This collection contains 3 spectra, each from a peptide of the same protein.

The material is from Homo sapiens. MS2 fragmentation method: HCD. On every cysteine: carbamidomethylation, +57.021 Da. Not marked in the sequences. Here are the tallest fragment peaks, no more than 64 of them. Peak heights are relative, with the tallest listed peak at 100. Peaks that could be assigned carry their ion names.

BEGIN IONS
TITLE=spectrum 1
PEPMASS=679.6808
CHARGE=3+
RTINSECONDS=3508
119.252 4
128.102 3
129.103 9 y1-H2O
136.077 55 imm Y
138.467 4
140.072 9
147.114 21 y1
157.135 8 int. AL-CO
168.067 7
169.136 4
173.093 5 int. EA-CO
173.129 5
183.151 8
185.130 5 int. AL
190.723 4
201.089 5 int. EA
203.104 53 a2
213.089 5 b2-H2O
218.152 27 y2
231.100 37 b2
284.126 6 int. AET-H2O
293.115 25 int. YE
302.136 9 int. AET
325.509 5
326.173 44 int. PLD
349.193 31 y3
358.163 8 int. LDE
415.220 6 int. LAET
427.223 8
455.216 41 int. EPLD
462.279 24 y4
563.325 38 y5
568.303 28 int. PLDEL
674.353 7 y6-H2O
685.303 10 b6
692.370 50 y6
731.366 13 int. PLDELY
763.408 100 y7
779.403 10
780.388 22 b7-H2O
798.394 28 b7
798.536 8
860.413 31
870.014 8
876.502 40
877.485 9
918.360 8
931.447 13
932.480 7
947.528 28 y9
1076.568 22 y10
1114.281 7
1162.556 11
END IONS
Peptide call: TEPLDELYEALAETLMAK, high, 99%

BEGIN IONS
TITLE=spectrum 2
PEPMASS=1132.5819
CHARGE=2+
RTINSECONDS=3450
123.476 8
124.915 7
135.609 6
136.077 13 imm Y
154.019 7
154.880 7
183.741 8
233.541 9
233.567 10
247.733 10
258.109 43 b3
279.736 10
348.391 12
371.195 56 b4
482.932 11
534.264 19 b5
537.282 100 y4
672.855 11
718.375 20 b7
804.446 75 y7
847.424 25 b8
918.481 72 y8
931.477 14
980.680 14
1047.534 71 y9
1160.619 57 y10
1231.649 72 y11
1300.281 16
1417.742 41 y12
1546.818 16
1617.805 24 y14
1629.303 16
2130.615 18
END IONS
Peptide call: DAALYLAEWAIENPAVFTNR, high, 99%

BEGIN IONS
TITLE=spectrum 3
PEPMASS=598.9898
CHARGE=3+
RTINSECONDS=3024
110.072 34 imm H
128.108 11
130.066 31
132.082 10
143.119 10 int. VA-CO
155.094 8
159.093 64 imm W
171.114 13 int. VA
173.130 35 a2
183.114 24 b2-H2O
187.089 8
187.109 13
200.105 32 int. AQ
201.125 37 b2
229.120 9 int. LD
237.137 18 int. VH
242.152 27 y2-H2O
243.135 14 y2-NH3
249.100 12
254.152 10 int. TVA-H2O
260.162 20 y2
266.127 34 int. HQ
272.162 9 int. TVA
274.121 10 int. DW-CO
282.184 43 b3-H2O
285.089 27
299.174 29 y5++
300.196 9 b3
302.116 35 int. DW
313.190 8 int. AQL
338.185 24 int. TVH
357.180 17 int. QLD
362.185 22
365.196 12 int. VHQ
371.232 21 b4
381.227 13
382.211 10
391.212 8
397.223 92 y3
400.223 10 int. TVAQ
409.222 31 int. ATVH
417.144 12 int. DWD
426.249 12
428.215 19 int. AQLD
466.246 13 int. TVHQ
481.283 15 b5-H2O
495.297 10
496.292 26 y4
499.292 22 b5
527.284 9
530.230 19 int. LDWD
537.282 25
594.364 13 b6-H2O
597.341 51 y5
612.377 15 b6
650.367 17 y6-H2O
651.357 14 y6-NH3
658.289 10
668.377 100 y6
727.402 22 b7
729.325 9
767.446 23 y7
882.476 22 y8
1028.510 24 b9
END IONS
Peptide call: VTVAQLDWDVATVHQL, high, 99%

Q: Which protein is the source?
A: Protein-lysine N-methyltransferase EEF2KMT (EEF2KMT, Q96G04).

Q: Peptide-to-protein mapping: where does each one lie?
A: TEPLDELYEALAETLMAK (86-103), DAALYLAEWAIENPAVFTNR (140-159), VTVAQLDWDVATVHQL (221-236).

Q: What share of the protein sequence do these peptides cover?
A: That is 54 of 330 residues, so 16%.